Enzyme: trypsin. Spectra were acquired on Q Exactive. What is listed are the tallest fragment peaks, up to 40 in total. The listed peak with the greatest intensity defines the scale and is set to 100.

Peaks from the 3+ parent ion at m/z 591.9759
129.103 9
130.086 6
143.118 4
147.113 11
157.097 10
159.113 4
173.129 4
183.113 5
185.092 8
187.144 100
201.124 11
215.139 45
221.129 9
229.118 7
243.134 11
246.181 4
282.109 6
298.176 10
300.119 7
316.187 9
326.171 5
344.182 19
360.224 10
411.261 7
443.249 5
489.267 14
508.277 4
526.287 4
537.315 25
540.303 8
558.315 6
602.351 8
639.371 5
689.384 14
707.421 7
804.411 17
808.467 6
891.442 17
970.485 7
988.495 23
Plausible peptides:
1. TITLEVEPSDSIENVK: firm, 99%
Chemical formula: C76H128N18O30; Intensity explained: 87%; Bond coverage: 12 of 15; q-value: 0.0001; Order not shown by the fragments: T1-I2, L4-E5, V6-E7
Marked peaks:
| m/z | ion |
|---|---|
| 129.10 | y1-H2O |
| 130.09 | y1-NH3 |
| 147.11 | y1 |
| 157.10 | int(PS-CO) |
| 173.13 | int(SI-CO) |
| 183.11 | int(SI-H2O) |
| 185.09 | int(PS) |
| 187.14 | a2 |
| 201.12 | int(SI) |
| 215.14 | b2 |
| 229.12 | int(EV) |
| 243.13 | int(LE) |
| 246.18 | y2 |
| 282.11 | int(PSD-H2O) |
| 298.18 | b3-H2O |
| 300.12 | int(PSD) |
| 316.19 | b3 |
| 326.17 | int(VEP) |
| 344.18 | int(TLE) |
| 360.22 | y3 |
| 411.26 | b4-H2O |
| 443.25 | int(TLEV) |
| 489.27 | y4 |
| 540.30 | b5-H2O |
| 558.32 | b5 |
| 602.35 | y5 |
| 639.37 | b6-H2O |
| 689.38 | y6 |
| 804.41 | y7 |
| 891.44 | y8 |
| 970.49 | y9-H2O |
| 988.50 | y9 |